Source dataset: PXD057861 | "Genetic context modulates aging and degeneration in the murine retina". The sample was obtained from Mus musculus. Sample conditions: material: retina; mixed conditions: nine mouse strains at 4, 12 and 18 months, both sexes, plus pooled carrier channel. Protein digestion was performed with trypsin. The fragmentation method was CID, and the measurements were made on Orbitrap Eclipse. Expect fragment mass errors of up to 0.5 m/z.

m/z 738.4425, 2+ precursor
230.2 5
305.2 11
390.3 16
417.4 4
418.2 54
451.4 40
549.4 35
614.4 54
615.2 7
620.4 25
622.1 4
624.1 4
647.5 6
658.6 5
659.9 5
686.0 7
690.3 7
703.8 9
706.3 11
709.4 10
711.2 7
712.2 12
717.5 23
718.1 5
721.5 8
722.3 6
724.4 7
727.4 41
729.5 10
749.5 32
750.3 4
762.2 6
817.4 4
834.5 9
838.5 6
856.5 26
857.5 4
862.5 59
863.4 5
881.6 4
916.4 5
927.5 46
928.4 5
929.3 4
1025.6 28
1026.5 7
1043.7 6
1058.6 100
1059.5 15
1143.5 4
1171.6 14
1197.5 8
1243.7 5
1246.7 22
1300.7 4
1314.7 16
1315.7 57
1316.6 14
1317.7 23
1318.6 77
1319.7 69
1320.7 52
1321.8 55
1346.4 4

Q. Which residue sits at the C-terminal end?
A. Lysine [K].

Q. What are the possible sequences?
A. [TMTpro]-IMAEIYK[TMTpro] [0.99]

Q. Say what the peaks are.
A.
| m/z | ion |
|---|---|
| 390.3 | a1+ |
| 418.2 | b1+ |
| 451.4 | y1+ |
| 549.4 | b2+ |
| 614.4 | y2+ |
| 620.4 | b3+ |
| 709.4 | y3-H2O+ |
| 721.5 | a4+ |
| 727.4 | y3+ |
| 729.5 | p-H2O++ |
| 749.5 | b4+ |
| 750.3 | b4+ M+1 |
| 834.5 | a5+ |
| 838.5 | y4-H2O+ |
| 856.5 | y4+ |
| 857.5 | y4+ M+1 |
| 862.5 | b5+ |
| 863.4 | b5+ M+1 |
| 927.5 | y5+ |
| 928.4 | y5+ M+1 |
| 1025.6 | b6+ |
| 1026.5 | b6+ M+1 |
| 1058.6 | y6+ |
| 1059.5 | y6+ M+1 |

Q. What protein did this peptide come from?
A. Cathepsin B (Ctsb, P10605), residues 239 to 245.

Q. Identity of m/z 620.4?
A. The peak at m/z 620.4 is the ion b3+, which here means the first 3 residues (IMA), charge 1+.